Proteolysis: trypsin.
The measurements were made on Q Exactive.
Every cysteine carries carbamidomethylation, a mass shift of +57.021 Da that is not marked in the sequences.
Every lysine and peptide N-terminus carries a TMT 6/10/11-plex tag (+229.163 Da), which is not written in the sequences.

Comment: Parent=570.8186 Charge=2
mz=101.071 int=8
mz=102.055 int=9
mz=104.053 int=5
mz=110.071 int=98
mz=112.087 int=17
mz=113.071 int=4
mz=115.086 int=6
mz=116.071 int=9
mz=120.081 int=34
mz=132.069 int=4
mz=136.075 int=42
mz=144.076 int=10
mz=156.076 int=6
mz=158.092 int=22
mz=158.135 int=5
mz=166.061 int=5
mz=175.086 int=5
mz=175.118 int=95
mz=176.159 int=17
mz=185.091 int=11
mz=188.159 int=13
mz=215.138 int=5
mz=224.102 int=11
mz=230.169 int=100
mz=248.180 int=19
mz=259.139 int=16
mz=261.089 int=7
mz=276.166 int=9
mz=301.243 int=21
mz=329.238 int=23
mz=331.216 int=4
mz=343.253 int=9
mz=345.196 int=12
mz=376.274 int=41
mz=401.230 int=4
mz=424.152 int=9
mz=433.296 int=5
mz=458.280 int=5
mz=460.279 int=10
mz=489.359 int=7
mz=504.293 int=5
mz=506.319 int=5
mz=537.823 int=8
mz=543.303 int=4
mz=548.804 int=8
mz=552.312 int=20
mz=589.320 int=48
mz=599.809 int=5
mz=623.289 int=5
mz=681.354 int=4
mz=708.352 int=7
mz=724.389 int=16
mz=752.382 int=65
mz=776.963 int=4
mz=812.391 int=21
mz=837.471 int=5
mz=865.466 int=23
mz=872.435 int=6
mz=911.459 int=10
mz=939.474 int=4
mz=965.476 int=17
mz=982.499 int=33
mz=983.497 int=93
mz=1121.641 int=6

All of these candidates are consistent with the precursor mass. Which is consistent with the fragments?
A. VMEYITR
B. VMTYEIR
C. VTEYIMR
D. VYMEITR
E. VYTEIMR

A fits best. How many b and y ions match? 10 for A, 6 for B, 3 for C, 6 for D and 3 for E.

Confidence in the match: confident
Ions assigned:
tag ion: 230.169
y1: 175.118
b4: 752.382
b3: 589.320
immonium Y: 136.075
b5: 865.466
b1: 329.238
y1-NH3: 158.092
y6: 812.391
a1: 301.243
y4: 552.312
immonium R-NH3: 112.087
y2-NH3: 259.139
a4: 724.389
b2: 460.279
y2: 276.166
immonium E: 102.055
int(MEY): 424.152
a5: 837.471
immonium M: 104.053
y5: 681.354